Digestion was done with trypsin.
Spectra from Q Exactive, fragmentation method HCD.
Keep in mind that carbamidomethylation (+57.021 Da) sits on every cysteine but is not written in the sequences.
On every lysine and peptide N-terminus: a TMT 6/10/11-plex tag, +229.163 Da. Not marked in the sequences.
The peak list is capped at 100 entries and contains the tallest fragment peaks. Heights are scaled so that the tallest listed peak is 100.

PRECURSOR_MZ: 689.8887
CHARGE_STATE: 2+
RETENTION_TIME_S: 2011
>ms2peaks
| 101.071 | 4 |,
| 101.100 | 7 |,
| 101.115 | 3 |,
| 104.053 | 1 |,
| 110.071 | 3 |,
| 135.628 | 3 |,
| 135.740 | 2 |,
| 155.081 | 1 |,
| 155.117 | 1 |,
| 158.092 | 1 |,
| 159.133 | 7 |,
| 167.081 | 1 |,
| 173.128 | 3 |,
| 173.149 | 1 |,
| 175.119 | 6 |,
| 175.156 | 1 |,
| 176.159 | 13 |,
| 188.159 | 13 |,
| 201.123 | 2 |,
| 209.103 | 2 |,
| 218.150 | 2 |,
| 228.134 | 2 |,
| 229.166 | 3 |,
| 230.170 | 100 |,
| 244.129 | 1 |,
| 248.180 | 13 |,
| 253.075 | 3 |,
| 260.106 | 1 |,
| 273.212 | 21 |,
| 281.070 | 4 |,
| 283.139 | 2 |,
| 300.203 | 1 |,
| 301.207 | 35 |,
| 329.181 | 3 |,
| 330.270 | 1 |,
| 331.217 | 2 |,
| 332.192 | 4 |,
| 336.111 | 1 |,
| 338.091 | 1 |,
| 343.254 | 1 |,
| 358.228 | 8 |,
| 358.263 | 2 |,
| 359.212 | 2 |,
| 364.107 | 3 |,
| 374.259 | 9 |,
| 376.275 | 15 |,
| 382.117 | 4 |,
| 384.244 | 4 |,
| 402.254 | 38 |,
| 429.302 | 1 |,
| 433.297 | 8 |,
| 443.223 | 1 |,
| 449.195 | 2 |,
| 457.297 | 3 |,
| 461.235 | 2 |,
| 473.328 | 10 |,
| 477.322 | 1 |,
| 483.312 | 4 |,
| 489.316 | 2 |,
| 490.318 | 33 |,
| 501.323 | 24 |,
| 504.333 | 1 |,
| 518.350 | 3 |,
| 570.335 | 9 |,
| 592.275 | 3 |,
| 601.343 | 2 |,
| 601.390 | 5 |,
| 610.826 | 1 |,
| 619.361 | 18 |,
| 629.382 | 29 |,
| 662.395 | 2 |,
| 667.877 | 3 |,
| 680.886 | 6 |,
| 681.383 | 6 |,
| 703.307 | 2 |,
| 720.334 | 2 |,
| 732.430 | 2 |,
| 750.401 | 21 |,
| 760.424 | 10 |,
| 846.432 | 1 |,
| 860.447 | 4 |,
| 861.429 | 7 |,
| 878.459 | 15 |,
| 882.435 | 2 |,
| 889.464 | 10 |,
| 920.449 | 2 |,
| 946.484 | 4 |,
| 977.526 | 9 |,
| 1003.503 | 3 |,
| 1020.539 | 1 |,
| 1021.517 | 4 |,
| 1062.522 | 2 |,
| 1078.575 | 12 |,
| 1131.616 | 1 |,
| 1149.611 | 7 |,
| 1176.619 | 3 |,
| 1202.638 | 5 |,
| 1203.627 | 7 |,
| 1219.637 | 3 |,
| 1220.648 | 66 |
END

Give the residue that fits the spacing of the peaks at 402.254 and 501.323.
The residue matching the gap of 99.069 is valine (V), residue mass 99.068.

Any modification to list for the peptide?
No, nothing to report.

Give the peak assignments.
* 101.07 = immonium Q
* 104.05 = immonium M
* 173.13 = int TV-CO
* 201.12 = int TV
* 228.13 = int VQ
* 230.17 = cleaved tag
* 260.11 = int QM
* 273.21 = a1
* 301.21 = b1
* 329.18 = int TVQ
* 358.26 = y1-H2O
* 374.26 = a2
* 376.28 = y1
* 384.24 = b2-H2O
* 402.25 = b2
* 433.30 = y2
* 473.33 = a3
* 483.31 = b3-H2O
* 490.32 = y3
* 501.32 = b3
* 601.39 = a4
* 619.36 = y4
* 629.38 = b4
* 680.89 = precursor-H2O++
* 681.38 = precursor-NH3++
* 732.43 = a5
* 750.40 = y5
* 760.42 = b5
* 860.45 = y6-H2O
* 861.43 = y6-NH3
* 878.46 = y6
* 889.46 = b6
* 946.48 = b7
* 977.53 = y7
* 1003.50 = b8
* 1078.58 = y8

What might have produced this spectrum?
ATVQMEGGK, probability 99%